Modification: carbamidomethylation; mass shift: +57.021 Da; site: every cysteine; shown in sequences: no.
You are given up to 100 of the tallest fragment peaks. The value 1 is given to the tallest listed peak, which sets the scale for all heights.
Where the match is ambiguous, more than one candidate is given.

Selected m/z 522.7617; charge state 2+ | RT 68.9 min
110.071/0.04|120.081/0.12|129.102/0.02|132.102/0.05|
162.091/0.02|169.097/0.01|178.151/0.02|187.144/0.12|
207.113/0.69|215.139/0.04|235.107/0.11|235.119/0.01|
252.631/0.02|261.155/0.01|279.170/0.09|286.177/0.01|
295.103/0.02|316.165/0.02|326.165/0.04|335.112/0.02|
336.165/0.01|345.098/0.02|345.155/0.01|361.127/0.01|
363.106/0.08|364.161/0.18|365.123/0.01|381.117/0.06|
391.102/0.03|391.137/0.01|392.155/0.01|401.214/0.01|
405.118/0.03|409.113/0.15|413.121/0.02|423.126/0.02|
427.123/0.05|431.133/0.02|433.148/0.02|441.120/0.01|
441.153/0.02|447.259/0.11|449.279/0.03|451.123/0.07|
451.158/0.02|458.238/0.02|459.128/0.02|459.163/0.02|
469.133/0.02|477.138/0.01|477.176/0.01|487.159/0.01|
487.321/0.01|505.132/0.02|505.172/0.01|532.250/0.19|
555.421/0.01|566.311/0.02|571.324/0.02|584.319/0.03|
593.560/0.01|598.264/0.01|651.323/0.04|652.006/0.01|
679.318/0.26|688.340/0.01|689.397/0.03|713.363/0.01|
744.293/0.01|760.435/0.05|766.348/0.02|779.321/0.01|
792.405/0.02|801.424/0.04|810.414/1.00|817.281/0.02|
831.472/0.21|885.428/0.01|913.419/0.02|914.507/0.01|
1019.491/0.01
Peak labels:
y7+	810.414
a2+	207.113
internal PEHPAF	679.318
internal PEHPA	532.250
internal PEH	364.161
Imm-F	120.081
y4+	447.259
b2+	235.107
y2+	279.170
y1+	132.102
Imm-H	110.071
y5+	584.319
b8+	913.419
internal PAF	316.165
b7+	766.348
y7-H2O+	792.405
b5+	598.264
internal PA	169.097
a8+	885.428
y6+	713.363
internal HP	235.119
Rank 1: SFPEHPAFL
Confidence: almost certain
Mods: none; Molecular formula: C51H69N11O13; Precursor error: +1.2 ppm; Protein match: Reticulon-3 (RTN3, O95197); Protein positions: 161-169; Organism: Homo sapiens; Order taken from the database: S1-F2, P6-A7

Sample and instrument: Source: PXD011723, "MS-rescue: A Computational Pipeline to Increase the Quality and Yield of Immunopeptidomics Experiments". The sample was obtained from Homo sapiens. The samples were not digested with a protease. Instrument: Orbitrap Fusion Lumos.